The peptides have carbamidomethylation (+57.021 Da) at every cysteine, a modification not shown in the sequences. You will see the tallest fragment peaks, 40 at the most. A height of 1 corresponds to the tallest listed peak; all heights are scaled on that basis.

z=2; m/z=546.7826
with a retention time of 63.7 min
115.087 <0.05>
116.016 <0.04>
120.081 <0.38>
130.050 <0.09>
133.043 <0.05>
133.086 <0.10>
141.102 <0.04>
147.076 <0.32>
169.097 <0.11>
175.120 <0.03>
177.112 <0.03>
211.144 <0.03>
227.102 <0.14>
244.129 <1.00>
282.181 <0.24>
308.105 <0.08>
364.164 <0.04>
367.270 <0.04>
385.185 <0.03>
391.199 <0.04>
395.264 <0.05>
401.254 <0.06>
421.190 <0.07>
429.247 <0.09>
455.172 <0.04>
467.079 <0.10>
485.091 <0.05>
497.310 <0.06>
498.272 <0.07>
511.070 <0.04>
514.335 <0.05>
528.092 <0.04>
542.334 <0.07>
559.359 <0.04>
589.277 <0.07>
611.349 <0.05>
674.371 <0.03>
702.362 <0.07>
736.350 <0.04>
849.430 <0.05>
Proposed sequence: LPALFCFPQ
Chance of being right: 0.99
Could also be: none in contention
PTMs: only the fixed ones | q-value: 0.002 | Termini: one end was not made by the enzyme | Residues whose order the peaks leave open: L1-P2
Assigned peaks: {"y2": 244.129, "imm(F)": 120.081, "y1": 147.076, "b3": 282.181, "y2-NH3": 227.102, "PA internal": 169.097, "y1-NH3": 130.050, "PALF internal": 429.247, "FC internal": 308.105, "LFC internal": 421.190, "b6": 702.362, "b5": 542.334, "PALFC internal": 589.277, "imm(C(cam))": 133.043, "b4": 395.264, "b7": 849.430, "a5": 514.335, "a4": 367.270, "PALFCF internal": 736.350, "PA-CO internal": 141.102, "FCF internal": 455.172, "y3": 391.199, "a6": 674.371, "b2": 211.144}

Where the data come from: For digestion, trypsin was used. Measured on Q Exactive (HCD).